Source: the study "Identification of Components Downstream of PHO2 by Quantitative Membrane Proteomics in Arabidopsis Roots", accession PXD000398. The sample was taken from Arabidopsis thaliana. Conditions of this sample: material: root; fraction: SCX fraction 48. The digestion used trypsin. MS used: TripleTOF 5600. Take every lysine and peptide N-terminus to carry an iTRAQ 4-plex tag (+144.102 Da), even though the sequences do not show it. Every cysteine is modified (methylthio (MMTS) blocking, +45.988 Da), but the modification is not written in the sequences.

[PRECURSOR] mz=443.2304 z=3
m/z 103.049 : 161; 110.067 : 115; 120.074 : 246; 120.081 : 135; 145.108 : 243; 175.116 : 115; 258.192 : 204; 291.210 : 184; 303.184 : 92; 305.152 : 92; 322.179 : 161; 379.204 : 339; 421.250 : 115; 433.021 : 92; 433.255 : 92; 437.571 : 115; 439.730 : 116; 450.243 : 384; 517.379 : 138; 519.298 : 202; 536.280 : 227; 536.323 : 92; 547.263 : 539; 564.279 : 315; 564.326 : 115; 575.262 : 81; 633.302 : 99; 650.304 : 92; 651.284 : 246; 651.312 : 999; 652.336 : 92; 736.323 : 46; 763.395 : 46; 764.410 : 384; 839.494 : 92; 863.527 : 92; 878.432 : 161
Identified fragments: 175.116 y1, 322.179 y2, 379.204 y3, 450.243 y4, 564.279 y5, 258.192 b1, 421.250 b2, 536.280 b3, 651.312 b4, 878.432 b6, 547.263 y5-17, 633.302 b4-18, 120.081 Imm-F, 145.108 intact tag
Peptide call: LYDDLNAGFR [high, 99%]
Mods: only the fixed ones
Calculated monoisotopic mass: 1326.6690 Da
Error: +0.3 ppm
Measured neutral mass: 1326.669 Da